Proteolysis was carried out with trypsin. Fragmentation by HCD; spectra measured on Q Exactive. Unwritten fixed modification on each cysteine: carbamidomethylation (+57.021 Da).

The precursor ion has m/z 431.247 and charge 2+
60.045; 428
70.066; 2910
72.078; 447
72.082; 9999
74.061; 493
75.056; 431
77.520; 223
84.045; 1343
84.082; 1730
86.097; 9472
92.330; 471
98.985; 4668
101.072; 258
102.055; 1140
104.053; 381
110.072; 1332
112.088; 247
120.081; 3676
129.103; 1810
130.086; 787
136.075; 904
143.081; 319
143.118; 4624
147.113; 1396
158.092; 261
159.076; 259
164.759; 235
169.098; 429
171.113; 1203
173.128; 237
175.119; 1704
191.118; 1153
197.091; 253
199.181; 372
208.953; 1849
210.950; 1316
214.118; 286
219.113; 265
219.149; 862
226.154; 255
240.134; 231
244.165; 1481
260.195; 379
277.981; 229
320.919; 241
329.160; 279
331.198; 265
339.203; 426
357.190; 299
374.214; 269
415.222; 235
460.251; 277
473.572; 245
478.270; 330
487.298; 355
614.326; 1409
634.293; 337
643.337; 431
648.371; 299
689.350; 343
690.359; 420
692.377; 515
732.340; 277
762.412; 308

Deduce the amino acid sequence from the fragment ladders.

The precursor has m/z 431.247 and charge 2+, which gives a neutral mass of 860.479 Da.

Series: y; read from: C-terminus; start: water plus a proton (19.018):
y1 147.113: +128.095 = K
y2 244.165: +97.052 = P
y3 331.198: +87.033 = S
y4 478.270: +147.072 = F
y6 648.371: +170.101 = tentatively A + V, or G + L/I, order unknown
y7 762.412: +114.041 = N
Final y -> MH+: 99.07 = V

That gives VN[gap 170.101]FSPK; these steps do not settle the rest.

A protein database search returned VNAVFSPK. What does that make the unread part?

- AV: calculated 170.106, observed 170.101
Whole peptide: calculated 860.476 Da, measured 860.479.

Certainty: 0.99
Explained peaks: y1 (147.11), y2 (244.17), y3 (331.20), y4 (478.27), y6 (648.37), y7 (762.41), b2 (214.12), y1-H2O (129.10), y1-NH3 (130.09), y2-H2O (226.15), y4-H2O (460.25), b2-NH3 (197.09), imm S (60.05), imm P (70.07), imm V (72.08), imm K-NH3 (84.08), imm F (120.08)